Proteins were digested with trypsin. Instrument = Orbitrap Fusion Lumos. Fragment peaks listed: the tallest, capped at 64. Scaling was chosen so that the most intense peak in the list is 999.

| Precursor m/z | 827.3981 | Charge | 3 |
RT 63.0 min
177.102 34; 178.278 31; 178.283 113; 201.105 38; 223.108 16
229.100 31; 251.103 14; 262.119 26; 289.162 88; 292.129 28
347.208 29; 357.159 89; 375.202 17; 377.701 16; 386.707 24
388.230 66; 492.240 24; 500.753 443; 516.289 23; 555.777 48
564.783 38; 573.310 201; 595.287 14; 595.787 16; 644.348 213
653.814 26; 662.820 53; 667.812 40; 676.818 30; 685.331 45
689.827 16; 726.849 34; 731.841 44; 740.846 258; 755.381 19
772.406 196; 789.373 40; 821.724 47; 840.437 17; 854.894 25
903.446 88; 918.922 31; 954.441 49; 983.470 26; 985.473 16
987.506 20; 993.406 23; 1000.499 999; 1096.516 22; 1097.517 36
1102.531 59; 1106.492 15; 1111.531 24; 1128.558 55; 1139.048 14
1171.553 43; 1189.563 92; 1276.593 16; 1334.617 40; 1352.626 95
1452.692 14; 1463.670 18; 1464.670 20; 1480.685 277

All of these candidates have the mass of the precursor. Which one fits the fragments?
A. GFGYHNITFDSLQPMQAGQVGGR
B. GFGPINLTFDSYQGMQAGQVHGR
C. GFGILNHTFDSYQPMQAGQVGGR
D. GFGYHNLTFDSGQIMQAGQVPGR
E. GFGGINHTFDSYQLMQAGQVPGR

(C)

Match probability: 0.99
Fragment annotation:
mz,ion
177.102,a2+
201.105,int. PM-CO
223.108,int. SY-CO
229.100,int. PM
251.103,int. SY
262.119,b3+
289.162,y3+
292.129,int. YQ
347.208,a4+
357.159,int. QPM
375.202,b4+
386.707,y8++
388.230,y4+
492.240,y10-NH3++
500.753,y10++
516.289,y5+
564.783,y11++
573.310,y6+
595.287,b11++
595.787,b11++ iso1
644.348,y7+
667.812,b12-H2O++
676.818,b12++
689.827,y13++
731.841,b13-H2O++
740.846,b13++
755.381,y8-NH3+
772.406,y8+
789.373,b14++
821.724,precursor-NH3+++
840.437,b8+
854.894,b15++
903.446,y9+
918.922,b16++
954.441,b17++
983.470,y10-NH3+
987.506,b9+
1000.499,y10+
1096.516,b20++
1102.531,b10+
1111.531,y11-NH3+
1128.558,y11+
1171.553,b11-H2O+
1189.563,b11+
1334.617,b12-H2O+
1352.626,b12+
1452.692,a13+
1463.670,b13-NH3+
1464.670,b13-NH3+ iso1
1480.685,b13+